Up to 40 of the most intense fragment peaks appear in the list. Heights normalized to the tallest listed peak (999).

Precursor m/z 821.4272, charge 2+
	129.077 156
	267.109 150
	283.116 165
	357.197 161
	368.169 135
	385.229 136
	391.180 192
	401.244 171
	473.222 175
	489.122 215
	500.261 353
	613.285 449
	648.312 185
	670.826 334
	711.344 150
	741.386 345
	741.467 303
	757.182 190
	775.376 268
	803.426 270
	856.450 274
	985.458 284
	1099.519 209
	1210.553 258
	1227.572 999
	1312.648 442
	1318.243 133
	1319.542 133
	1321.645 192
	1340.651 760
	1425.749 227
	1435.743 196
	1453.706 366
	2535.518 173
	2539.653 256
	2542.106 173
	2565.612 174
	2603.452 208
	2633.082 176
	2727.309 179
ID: DIRDIQDENQLLVA - almost certain
Cleavages seen: 9 of 13 | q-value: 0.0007
What each peak is: 385.229: b3, 500.261: b4, 670.826: b11^2, 741.386: b6, 856.450: b7, 985.458: b8, 1099.519: b9, 1210.553: b10-NH3, 1227.572: b10, 1312.648: a11, 1340.651: b11, 1425.749: a12, 1435.743: b12-H2O, 1453.706: b12

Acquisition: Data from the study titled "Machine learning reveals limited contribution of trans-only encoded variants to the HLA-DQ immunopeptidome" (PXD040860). Species sampled: Homo sapiens. Proteolytic digestion was not part of the sample preparation. What were the spectra measured on? TripleTOF 5600.